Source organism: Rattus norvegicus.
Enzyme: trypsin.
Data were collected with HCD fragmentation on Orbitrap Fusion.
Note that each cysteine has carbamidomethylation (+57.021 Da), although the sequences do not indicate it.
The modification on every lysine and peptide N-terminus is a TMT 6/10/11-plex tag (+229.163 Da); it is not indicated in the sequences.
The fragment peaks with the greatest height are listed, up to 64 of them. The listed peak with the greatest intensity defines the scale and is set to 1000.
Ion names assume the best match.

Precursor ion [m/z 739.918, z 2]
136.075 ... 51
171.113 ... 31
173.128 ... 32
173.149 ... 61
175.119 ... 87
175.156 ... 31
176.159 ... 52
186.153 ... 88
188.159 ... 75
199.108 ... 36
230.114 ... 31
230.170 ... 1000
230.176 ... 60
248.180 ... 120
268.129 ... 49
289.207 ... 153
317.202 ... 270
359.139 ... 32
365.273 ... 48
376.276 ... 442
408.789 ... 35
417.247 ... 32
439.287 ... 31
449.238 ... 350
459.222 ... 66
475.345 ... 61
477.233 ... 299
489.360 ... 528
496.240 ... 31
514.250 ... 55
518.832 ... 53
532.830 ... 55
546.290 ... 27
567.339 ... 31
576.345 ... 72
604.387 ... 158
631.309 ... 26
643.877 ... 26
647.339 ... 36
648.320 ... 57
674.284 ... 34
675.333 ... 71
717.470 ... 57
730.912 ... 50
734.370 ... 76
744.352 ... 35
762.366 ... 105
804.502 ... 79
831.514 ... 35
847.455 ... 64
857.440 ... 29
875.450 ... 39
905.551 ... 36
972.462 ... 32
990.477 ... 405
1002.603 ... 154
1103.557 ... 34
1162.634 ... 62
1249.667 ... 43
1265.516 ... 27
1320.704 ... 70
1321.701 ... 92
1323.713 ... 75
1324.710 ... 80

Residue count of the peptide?
Number of residues: 9.

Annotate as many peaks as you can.
171.113  int(PT-CO)
199.108  int(PT)
230.170  intact tag
289.207  a1
317.202  b1
359.139  int(CPT)
376.276  y1
449.238  a2
459.222  b2-H2O
477.233  b2
489.360  y2
514.250  int(PTSLD)
546.290  a3
604.387  y3
647.339  a4
675.333  b4
717.470  y4
730.912  prec-H2O²⁺
734.370  a5
744.352  b5-H2O
762.366  b5
804.502  y5
847.455  a6
857.440  b6-H2O
875.450  b6
905.551  y6
972.462  b7-H2O
990.477  b7
1002.603  y7
1103.557  b8
1162.634  y8

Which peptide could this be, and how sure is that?
SCPTSLDIK
Confidence: 99%